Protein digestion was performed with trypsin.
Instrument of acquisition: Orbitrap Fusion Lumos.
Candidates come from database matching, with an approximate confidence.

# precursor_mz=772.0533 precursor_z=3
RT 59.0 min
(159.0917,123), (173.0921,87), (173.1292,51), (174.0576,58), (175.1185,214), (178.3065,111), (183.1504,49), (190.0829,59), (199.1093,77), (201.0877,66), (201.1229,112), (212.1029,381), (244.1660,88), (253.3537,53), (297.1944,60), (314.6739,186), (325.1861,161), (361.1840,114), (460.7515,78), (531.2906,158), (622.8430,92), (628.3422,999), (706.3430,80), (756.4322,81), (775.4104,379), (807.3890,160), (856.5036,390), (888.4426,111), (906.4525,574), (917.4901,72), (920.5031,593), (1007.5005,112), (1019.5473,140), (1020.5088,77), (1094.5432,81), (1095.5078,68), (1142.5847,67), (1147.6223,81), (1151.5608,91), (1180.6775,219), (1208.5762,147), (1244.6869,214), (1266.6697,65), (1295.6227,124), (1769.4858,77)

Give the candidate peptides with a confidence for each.
KDLYAN[Deamidated]TVLSGGSTMFPGIADR
Match probability: 90%

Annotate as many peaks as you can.
* 173.1292 = internal TV-CO
* 175.1185 = y1
* 201.1229 = internal TV
* 314.6739 = y6++
* 361.1840 = y3
* 531.2906 = y5
* 628.3422 = y6
* 706.3430 = b6
* 775.4104 = y7
* 807.3890 = b7
* 888.4426 = b8-H2O
* 906.4525 = b8
* 1007.5005 = y9
* 1019.5473 = b9
* 1094.5432 = y10
* 1151.5608 = y11
* 1208.5762 = y12
* 1295.6227 = y13

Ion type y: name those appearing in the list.
y1, y3, y5, y6, y7, y9, y10, y11, y12 and y13.

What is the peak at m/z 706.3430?
Peak at m/z 706.3430, assigned b6: the first 6 residues (KDLYAN), charge 1+.